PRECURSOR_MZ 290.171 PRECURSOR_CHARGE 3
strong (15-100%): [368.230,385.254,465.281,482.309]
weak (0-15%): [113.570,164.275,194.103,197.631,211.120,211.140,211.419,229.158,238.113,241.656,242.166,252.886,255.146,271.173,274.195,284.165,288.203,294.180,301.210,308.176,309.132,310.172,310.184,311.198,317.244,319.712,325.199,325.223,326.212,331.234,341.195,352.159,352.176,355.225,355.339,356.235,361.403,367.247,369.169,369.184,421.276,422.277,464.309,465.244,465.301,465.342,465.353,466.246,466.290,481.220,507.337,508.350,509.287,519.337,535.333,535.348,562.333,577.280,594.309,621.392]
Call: [Acetyl]-TRSPPLR
ID confidence: 0.75
Marked peaks:
288.20 y2
385.25 y3
482.31 y4
241.66 y4 2+
194.10 b3 2+
271.17 y2-NH3
367.25 y3-H2O
368.23 y3-NH3
465.28 y4-NH3
369.18 b3-H2O
466.25 b4-H2O
284.17 parent-H2O 3+
341.20 int RSP

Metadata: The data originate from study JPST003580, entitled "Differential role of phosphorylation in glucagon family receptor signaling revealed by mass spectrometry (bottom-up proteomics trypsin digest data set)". organism=Homo sapiens. Experimental condition: strain: FreeStyle 293-F; material: cells; treatment: glucagon (1-29); dose: 1 µM; time: 10 min. Proteins were subjected to digestion with trypsin.